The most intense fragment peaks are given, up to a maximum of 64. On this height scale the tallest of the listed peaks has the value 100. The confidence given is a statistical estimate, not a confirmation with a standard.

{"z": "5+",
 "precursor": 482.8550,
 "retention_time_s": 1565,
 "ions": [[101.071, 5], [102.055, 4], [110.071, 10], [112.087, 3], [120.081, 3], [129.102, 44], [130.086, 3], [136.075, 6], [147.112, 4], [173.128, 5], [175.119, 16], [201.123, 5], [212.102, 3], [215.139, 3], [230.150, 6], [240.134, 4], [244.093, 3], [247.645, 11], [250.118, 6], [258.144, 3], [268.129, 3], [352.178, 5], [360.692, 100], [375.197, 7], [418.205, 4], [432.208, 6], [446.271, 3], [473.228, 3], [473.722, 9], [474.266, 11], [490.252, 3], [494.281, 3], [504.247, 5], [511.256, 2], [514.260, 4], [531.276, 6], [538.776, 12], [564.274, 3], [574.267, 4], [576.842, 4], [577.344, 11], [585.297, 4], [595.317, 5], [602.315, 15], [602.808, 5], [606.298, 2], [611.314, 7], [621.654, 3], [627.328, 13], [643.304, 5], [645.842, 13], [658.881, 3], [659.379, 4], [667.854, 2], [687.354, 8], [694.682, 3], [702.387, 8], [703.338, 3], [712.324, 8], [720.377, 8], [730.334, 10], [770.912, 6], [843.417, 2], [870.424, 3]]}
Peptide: VTKSDPNQHLTIIQDPEYRR [near certain, 99%]
Modified residues: none | Elemental formula: C104H168N32O34 | Calculated monoisotopic mass: 2409.2401 Da | Error: -0.6 ppm | Backbone bonds with an ion: 12 of 19 | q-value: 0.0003 | From protein: Glycogen debranching enzyme (AGL, P35573) | Position in protein: 324-343 | Observed mass: 2409.239 Da
Marked peaks: 360.692 is y5^2 | 175.119 is y1 | 627.328 is y15^3 | 645.842 is y10^2 | 538.776 is y8^2 | 247.645 is y3^2 | 110.071 is imm(H) | 473.722 is y7-17^2 | 720.377 is y5 | 702.387 is y11^2 | 611.314 is b11^2 | 770.912 is y12^2 | 136.075 is imm(Y) | 531.276 is b5 | 432.208 is int(TKSD) | 230.150 is int(TK) | 201.123 is b2 | 352.178 is y5-17^2 | 595.317 is y9^2 | 101.071 is imm(Q) | 173.128 is a2 | 504.247 is b9^2 | 418.205 is y6^2 | 102.055 is imm(E) | 473.228 is y7-18^2 | 694.682 is y17^3 | 212.102 is int(PN) | 494.281 is y3 | 870.424 is b8 | 215.139 is int(LT) | 244.093 is int(QD) | 112.087 is imm(R-17) | 606.298 is y4-17 | 667.854 is b12^2
Probable second peptide in the scan: RELDESLQVAER, charge 3, m/z 482.25; its peaks: 375.197 is y3 | 474.266 is y4 | 514.260 is b4 | 643.304 is b5 | 730.334 is b6 | 843.417 is b7

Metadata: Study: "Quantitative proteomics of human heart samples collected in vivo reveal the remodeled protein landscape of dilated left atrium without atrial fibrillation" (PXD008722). Sample origin: Homo sapiens. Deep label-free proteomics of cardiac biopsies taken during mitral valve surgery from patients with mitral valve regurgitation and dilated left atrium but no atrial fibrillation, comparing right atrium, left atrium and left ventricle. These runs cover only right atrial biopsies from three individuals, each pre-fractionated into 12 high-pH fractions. The sample: material: right atrium biopsy; clinical group: mitral valve regurgitation; fraction: 12. The peptides result from digestion with trypsin. Instrument: Q Exactive; fragmentation: HCD.